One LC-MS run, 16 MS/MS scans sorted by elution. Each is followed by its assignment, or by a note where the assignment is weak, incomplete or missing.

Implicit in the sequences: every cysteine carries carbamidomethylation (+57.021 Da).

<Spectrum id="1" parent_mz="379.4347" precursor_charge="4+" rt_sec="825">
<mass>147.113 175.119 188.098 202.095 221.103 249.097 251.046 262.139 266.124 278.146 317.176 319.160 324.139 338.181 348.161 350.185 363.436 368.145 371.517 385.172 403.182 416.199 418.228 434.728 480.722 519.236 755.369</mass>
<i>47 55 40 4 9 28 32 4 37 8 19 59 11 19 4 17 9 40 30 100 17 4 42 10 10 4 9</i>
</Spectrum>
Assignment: HQHPM(+15.99)LAEHVGDK, probability 99%
Order not shown by the fragments: H1-Q2, P4-M5
Peak labels:
- 147.113: y_1
- 202.095: b_3²⁺
- 249.097: b_2-NH3
- 262.139: y_2
- 266.124: b_2
- 278.146: y_5²⁺
- 319.160: y_3
- 324.139: b_5²⁺
- 363.436: parent-CH4SO⁴⁺
- 371.517: y_10³⁺
- 385.172: b_3-H2O
- 403.182: b_3
- 416.199: b_7²⁺
- 418.228: y_4
- 434.728: y_8²⁺
- 480.722: b_8²⁺
- 755.369: y_7

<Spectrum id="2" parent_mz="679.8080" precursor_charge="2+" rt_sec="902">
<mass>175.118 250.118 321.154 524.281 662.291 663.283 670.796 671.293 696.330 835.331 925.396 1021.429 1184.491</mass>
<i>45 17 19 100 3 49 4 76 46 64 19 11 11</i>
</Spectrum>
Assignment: NYRNDGDSVYR, probability 99%
Order not shown by the fragments: N1-R3, N4-D5, G6-D7, S8-V9
Peak labels:
- 175.118: y_1
- 250.118: a_2
- 321.154: y_2-NH3
- 524.281: y_4
- 663.283: b_5
- 670.796: parent-H2O²⁺
- 671.293: parent-NH3²⁺
- 696.330: y_6
- 835.331: b_7
- 925.396: y_8
- 1021.429: b_9
- 1184.491: b_10

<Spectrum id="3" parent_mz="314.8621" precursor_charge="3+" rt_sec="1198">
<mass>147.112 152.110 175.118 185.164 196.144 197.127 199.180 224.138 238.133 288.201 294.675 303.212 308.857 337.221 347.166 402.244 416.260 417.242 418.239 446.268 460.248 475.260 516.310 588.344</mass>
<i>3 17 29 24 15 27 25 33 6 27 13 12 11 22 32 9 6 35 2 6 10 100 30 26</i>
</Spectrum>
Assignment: QLIIGDRK, probability 98%
Order not shown by the fragments: Q1-I3
Peak labels:
- 147.112: y_1
- 152.110: y_2²⁺
- 224.138: b_2-H2O
- 238.133: y_4²⁺
- 294.675: y_5²⁺
- 303.212: y_2
- 308.857: parent-H2O³⁺
- 337.221: b_3-H2O
- 418.239: y_3
- 475.260: y_4
- 588.344: y_5

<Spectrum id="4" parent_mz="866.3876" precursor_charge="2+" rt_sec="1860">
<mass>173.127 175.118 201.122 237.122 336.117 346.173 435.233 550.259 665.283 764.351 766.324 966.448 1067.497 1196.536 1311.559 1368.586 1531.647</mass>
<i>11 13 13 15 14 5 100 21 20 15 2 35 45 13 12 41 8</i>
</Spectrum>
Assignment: VTYGDETTTVDDPYR, probability 99%
Order not shown by the fragments: V1-T2, E6-T7, V10-D11, P13-Y14
Peak labels:
- 173.127: a_2
- 175.118: y_1
- 201.122: b_2
- 336.117: int YGD
- 346.173: b_3-H2O
- 435.233: y_3
- 550.259: y_4
- 764.351: y_6
- 766.324: b_7
- 966.448: y_8
- 1196.536: y_10
- 1311.559: y_11
- 1368.586: y_12
- 1531.647: y_13

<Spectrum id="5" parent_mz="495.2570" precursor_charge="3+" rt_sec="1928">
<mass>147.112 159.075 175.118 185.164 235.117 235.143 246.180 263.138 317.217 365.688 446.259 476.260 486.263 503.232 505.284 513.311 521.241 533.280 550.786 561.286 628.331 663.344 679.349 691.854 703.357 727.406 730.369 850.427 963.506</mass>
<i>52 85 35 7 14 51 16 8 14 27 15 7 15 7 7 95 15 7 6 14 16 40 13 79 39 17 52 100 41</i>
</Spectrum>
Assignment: TGAGPHIFAADEAVK, probability 99%
Order not shown by the fragments: A3-P5
Peak labels:
- 147.112: y_1
- 159.075: b_2
- 235.117: int PH
- 246.180: y_2
- 317.217: y_3
- 446.259: y_4
- 503.232: b_6-H2O
- 521.241: b_6
- 550.786: y_10²⁺
- 561.286: y_5
- 663.344: y_13²⁺
- 691.854: y_14²⁺
- 703.357: y_7
- 850.427: y_8
- 963.506: y_9

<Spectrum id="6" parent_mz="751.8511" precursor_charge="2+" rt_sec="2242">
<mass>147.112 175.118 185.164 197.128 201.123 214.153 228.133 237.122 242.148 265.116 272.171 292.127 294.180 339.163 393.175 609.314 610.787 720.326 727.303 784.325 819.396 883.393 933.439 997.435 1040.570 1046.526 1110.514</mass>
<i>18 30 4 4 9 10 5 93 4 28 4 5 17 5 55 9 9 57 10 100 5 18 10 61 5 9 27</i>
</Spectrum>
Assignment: TYQLNVGGNM(+15.99)DFK, probability 99%
Order not shown by the fragments: T1-Y2, G8-D11
Peak labels:
- 147.112: y_1
- 214.153: int QL-CO
- 228.133: int LN
- 237.122: a_2
- 242.148: int QL
- 265.116: b_2
- 292.127: int YQ
- 294.180: y_2
- 393.175: b_3
- 610.787: y_11-H2O²⁺
- 720.326: y_7-CH4SO
- 727.303: y_6
- 784.325: y_7
- 819.396: y_8-CH4SO
- 883.393: y_8
- 933.439: y_9-CH4SO
- 997.435: y_9
- 1046.526: y_10-CH4SO
- 1110.514: y_10

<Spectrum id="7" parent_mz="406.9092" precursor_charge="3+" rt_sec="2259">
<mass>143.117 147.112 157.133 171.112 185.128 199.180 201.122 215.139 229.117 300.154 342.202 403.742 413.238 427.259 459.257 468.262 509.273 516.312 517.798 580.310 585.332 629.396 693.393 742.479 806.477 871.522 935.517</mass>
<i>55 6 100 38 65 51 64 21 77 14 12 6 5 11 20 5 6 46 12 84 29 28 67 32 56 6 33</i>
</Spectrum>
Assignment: LAVELLAM(+15.99)SKK, probability 65% / IAVELLAM(+15.99)SKK, probability 30%
Mass alone cannot separate the I and L versions.
Peak labels for the leading candidate:
- 143.117: int AV-CO
- 147.112: y_1
- 157.133: a_2
- 171.112: int AV
- 185.128: b_2
- 201.122: int VE-CO
- 229.117: int VE
- 300.154: int AVE
- 342.202: int VEL
- 403.742: y_7²⁺
- 413.238: b_4
- 459.257: y_8-H2O²⁺
- 468.262: y_8²⁺
- 509.273: y_4
- 516.312: y_5-CH4SO
- 517.798: y_9²⁺
- 580.310: y_5
- 629.396: y_6-CH4SO
- 693.393: y_6
- 742.479: y_7-CH4SO
- 806.477: y_7
- 871.522: y_8-CH4SO
- 935.517: y_8

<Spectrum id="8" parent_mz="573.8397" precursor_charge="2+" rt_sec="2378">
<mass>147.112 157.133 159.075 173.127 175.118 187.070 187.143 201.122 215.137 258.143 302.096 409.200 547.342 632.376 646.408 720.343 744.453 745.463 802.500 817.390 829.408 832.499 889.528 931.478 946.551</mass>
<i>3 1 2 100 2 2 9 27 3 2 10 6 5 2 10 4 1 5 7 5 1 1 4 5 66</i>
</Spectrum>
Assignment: TVGSGVVTSIVK, probability 99%
Order not shown by the fragments: T1-V2, G5-V6, T8-V11
Peak labels:
- 147.112: y_1
- 173.127: a_2
- 201.122: b_2
- 258.143: b_3
- 547.342: y_5
- 646.408: y_6
- 802.500: y_8
- 889.528: y_9
- 946.551: y_10

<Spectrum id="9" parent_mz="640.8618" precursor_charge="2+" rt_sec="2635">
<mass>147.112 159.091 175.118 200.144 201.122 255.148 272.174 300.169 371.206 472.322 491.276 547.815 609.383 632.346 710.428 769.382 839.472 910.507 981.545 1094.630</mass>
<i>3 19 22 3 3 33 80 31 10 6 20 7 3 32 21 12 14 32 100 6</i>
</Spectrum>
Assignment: WLAAETHALLR, probability 99%
Order not shown by the fragments: A8-L10
Peak labels:
- 159.091: immonium W
- 175.118: y_1
- 272.174: a_2
- 300.169: b_2
- 371.206: b_3
- 472.322: y_4
- 491.276: y_9²⁺
- 547.815: y_10²⁺
- 609.383: y_5
- 632.346: parent-NH3²⁺
- 710.428: y_6
- 839.472: y_7
- 910.507: y_8
- 981.545: y_9
- 1094.630: y_10

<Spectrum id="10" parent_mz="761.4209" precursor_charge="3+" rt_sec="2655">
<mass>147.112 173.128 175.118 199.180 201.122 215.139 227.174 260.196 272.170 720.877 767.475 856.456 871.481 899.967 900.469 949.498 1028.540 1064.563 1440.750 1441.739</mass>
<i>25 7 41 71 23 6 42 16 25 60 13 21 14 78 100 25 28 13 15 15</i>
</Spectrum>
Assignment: LLGTVSSALPAHAHCPTVVVPR, probability 90%
Order not shown by the fragments: G3-T4, S7-L9, P10-A13, H14-C15, P16-V20
Peak labels:
- 173.128: int TV-CO
- 175.118: y_1
- 199.180: a_2
- 201.122: int TV
- 227.174: b_2
- 272.170: y_2
- 720.877: y_13²⁺
- 767.475: y_7
- 856.456: y_16²⁺
- 899.967: y_17²⁺
- 900.469: y_17²⁺ M+1
- 949.498: y_18²⁺
- 1028.540: y_20²⁺
- 1064.563: y_9
- 1440.750: y_13

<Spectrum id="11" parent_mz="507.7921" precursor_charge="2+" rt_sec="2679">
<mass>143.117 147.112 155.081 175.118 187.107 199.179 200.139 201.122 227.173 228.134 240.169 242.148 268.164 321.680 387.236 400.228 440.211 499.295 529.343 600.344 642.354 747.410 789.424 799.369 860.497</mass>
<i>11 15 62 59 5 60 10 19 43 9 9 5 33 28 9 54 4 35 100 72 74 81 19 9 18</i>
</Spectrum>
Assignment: GPLFTVPAGR, probability 99%
Order not shown by the fragments: G1-P2, P7-G9
Peak labels:
- 155.081: b_2
- 175.118: y_1
- 201.122: int TV
- 240.169: a_3
- 268.164: b_3
- 400.228: y_4
- 499.295: y_5
- 600.344: y_6
- 747.410: y_7
- 860.497: y_8

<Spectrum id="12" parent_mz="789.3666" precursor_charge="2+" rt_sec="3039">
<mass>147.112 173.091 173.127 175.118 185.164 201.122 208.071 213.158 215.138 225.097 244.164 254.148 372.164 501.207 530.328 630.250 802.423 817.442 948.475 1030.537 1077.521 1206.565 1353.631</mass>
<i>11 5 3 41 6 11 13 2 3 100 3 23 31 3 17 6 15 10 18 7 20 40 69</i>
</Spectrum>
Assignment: SHFEEMTADLLER, probability 99%
Order not shown by the fragments: S1-H2, T7-D9, L10-E12
Peak labels:
- 173.091: int TA
- 175.118: y_1
- 225.097: b_2
- 372.164: b_3
- 501.207: b_4
- 530.328: y_4
- 630.250: b_5
- 817.442: y_7
- 948.475: y_8
- 1077.521: y_9
- 1206.565: y_10
- 1353.631: y_11

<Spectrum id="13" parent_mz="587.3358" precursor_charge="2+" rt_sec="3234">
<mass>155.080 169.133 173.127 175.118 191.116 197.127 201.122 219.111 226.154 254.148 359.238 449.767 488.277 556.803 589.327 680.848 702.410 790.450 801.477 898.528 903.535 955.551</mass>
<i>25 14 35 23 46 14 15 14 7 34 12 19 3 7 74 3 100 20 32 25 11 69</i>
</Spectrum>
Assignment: AFGPVLTEAIR, probability 99%
Order not shown by the fragments: A1-F2, A9-I10
Peak labels:
- 155.080: int GP
- 169.133: int PV-CO
- 175.118: y_1
- 191.116: a_2
- 197.127: int PV
- 219.111: b_2
- 254.148: int GPV
- 359.238: y_3
- 449.767: y_8²⁺
- 488.277: y_4
- 589.327: y_5
- 702.410: y_6
- 801.477: y_7
- 898.528: y_8
- 955.551: y_9

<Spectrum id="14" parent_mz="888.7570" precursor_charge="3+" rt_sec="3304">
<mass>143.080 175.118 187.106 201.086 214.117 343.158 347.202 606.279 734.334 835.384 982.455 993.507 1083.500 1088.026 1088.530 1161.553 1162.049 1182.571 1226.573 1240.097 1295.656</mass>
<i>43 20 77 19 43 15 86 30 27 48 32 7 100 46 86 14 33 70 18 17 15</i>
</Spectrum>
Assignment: AAAEM(+15.99)GEQLDVTHLVTFTQSGDTAR, probability 99%
Order not shown by the fragments: G6-H13, S20-D22, T23-A24
Peak labels:
- 143.080: b_2
- 175.118: y_1
- 201.086: int AE
- 214.117: b_3
- 343.158: b_4
- 347.202: y_3
- 606.279: y_6
- 734.334: y_7
- 835.384: y_8
- 982.455: y_9
- 1083.500: y_10
- 1088.026: y_20²⁺
- 1088.530: y_20²⁺ M+1
- 1161.553: y_21²⁺
- 1162.049: y_21²⁺ M+1
- 1182.571: y_11
- 1295.656: y_12

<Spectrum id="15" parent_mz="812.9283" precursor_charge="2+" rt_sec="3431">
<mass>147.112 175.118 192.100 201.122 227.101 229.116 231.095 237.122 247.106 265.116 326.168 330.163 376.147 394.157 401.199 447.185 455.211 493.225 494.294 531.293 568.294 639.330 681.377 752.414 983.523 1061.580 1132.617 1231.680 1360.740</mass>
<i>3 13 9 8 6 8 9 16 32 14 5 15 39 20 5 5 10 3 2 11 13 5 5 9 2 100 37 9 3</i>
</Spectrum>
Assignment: YTEVAPEVEIIAYK, probability 90%
Order not shown by the fragments: Y1-T2, P6-I10, I11-Y13
Peak labels:
- 147.112: y_1
- 201.122: int EV-CO
- 227.101: int PE
- 229.116: int EV
- 231.095: int TE
- 237.122: a_2
- 247.106: b_2-H2O
- 265.116: b_2
- 326.168: int PEV
- 330.163: int TEV
- 376.147: b_3-H2O
- 394.157: b_3
- 401.199: int TEVA
- 455.211: int PEVE
- 493.225: b_4
- 494.294: y_4
- 531.293: y_9²⁺
- 568.294: int PEVEI
- 681.377: int PEVEII
- 1061.580: y_9
- 1132.617: y_10
- 1231.680: y_11

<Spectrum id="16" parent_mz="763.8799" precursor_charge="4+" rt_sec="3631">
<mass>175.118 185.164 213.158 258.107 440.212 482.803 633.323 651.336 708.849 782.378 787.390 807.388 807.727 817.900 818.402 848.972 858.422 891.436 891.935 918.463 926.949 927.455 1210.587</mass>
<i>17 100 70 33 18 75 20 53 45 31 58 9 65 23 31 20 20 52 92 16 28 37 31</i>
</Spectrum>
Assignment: VLADAYPDLNQAFAFDSIDKAPEEKER, probability 90%
Order not shown by the fragments: V1-L2, A3-Y6, P7-Q11, S17-K20, P22-E26
Peak labels:
- 175.118: y_1
- 185.164: a_2
- 213.158: b_2
- 258.107: int ADA
- 440.212: int PDLN
- 633.323: b_6
- 651.336: y_11²⁺
- 708.849: y_12²⁺
- 782.378: y_13²⁺
- 787.390: y_6
- 807.388: y_21³⁺
- 817.900: y_14²⁺
- 818.402: y_14²⁺ M+1
- 858.422: y_7
- 891.436: y_15²⁺
- 891.935: y_15²⁺ M+1
- 926.949: y_16²⁺
- 927.455: y_16²⁺ M+1
- 1210.587: y_21²⁺

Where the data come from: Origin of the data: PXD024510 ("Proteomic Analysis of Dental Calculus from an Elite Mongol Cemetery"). Shotgun palaeoproteomics of ancient human dental calculus from Mongol-era elite individuals in permafrost burials was used to detect dietary proteins, especially milk proteins from yak, horse, cattle and sheep/goat. Calculus from 11 adult individuals was analysed, one run per individual, with no experimental groups. The sample: organism: Homo sapiens; material: dental calculus (archaeological); extract: SP3 protein extraction, trypsin digest. Digestion: trypsin.